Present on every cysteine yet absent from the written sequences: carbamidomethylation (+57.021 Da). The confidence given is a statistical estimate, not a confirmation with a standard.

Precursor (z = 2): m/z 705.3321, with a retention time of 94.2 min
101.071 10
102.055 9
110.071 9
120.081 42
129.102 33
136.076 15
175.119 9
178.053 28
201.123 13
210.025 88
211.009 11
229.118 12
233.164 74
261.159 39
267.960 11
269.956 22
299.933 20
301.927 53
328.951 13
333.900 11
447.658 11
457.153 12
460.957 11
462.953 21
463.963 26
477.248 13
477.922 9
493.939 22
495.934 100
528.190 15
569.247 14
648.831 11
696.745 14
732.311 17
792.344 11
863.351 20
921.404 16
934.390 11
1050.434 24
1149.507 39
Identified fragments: [(101.071, "Q immonium"), (102.055, "E immonium"), (120.081, "F immonium"), (129.102, "y1-H2O"), (233.164, "a2"), (261.159, "b2"), (477.248, "y4"), (792.344, "y7"), (921.404, "y8"), (1050.434, "y9"), (1149.507, "y10")]
Match: FIVEEDAEAMQK
Posterior probability: 90%
Calculated monoisotopic mass: 1408.6544 Da
Precursor error: -3.4 ppm
Residues the ladder does not order: F1-I2, D6-E8, A9-K12

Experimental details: Material from Drosophila melanogaster was analysed. Experimental condition: material: whole larvae lysate; extract: anti-Myc immunoprecipitation. Digestion enzyme: trypsin. Acquired on Q Exactive.